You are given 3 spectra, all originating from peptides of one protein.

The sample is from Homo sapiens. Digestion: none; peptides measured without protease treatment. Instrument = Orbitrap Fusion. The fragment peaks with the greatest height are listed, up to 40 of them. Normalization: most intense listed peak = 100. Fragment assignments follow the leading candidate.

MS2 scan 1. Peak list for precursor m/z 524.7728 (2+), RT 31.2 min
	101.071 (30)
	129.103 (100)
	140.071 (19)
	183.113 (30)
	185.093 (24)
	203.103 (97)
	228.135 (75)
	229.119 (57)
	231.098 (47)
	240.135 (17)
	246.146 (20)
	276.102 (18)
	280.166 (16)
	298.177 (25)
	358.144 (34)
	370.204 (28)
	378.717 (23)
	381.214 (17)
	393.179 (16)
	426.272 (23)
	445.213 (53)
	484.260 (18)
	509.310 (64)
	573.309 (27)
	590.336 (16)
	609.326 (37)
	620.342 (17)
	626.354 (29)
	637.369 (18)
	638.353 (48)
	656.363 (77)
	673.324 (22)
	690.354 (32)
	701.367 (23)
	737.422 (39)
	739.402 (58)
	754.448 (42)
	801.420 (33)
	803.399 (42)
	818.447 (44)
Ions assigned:
246.146  y2
393.179  y3
690.354  y6
818.447  y7
231.098  b2
656.363  b6
803.399  b7
228.135  y2-H2O
229.119  y2-NH3
626.354  y6-CH4SO
673.324  y6-NH3
754.448  y7-CH4SO
801.420  y7-NH3
638.353  b6-H2O
739.402  b7-CH4SO
203.103  a2
280.166  int PSL-H2O
298.177  int PSL
426.272  int KPSL
445.213  int PSLM(+15.99)
101.071  immonium Q
Top candidate: TEKPSLM(+15.99)QV
P(correct): 0.99

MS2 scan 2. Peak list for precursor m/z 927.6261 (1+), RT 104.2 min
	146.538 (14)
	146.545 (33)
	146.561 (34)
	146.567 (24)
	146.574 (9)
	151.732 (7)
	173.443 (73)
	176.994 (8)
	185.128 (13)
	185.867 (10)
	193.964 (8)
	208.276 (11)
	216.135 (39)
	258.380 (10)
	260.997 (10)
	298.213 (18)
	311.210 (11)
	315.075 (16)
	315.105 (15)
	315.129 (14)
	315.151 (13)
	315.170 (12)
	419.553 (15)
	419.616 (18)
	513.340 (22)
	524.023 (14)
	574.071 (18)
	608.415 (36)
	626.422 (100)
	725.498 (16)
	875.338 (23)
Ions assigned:
185.128  b2
298.213  b3
513.340  b5
626.422  b6
725.498  b7
608.415  b6-H2O
Top candidate: AIISKLVAL
P(correct): 0.95

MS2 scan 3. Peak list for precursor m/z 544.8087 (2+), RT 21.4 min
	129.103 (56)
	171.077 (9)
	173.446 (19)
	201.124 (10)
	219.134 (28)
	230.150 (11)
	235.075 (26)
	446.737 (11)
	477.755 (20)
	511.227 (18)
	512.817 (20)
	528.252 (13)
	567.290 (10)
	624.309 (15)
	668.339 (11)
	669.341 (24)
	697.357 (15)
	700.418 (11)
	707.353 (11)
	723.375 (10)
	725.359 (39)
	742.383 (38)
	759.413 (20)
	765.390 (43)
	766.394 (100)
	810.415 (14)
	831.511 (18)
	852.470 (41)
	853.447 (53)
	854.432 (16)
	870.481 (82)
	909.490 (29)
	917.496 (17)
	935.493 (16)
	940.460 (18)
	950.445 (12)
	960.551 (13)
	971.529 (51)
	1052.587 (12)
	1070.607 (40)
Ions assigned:
219.134  y2
831.511  y7
960.551  y8
528.252  b4
742.383  b6
870.481  b7
971.529  b8
201.124  y2-H2O
511.227  b4-NH3
624.309  b5-NH3
725.359  b6-NH3
852.470  b7-H2O
853.447  b7-NH3
477.755  b8-NH3 2+
230.150  int TK
Top candidate: QENRITKTV
P(correct): 0.99

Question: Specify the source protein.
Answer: Protein TANC1 (TANC1, Q9C0D5).